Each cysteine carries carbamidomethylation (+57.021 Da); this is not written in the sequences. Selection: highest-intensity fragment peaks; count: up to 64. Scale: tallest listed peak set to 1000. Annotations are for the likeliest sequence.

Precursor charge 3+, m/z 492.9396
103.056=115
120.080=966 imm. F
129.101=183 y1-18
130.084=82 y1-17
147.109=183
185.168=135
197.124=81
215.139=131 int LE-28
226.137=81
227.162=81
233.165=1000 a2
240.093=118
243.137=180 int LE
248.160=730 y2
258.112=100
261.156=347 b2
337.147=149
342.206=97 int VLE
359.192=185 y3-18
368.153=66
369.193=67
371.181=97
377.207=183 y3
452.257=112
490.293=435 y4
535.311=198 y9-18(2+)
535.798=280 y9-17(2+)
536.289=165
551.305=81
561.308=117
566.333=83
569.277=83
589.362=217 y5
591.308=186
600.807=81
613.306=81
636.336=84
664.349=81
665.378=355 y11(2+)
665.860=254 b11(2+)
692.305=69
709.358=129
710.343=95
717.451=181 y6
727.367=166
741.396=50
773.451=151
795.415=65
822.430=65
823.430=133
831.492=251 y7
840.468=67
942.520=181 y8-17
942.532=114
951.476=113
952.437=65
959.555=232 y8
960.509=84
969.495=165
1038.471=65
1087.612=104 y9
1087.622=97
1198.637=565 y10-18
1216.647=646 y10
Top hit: FLEQQNKVLETK
Estimated probability: 99%
Other possibilities: -
Formula: C66H109N17O21; Calculated mass: 1475.7984 Da; Error: -1.0 ppm; Bond coverage: 11 of 11; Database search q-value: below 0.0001; Neutral mass: 1475.797 Da; Residues whose order the peaks leave open: none

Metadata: Species: Cyprinus carpio. The sample: material: skin mucus; treatment: non-exposed control; group: non-exposed control. Protease used: trypsin. Measured on TripleTOF 5600.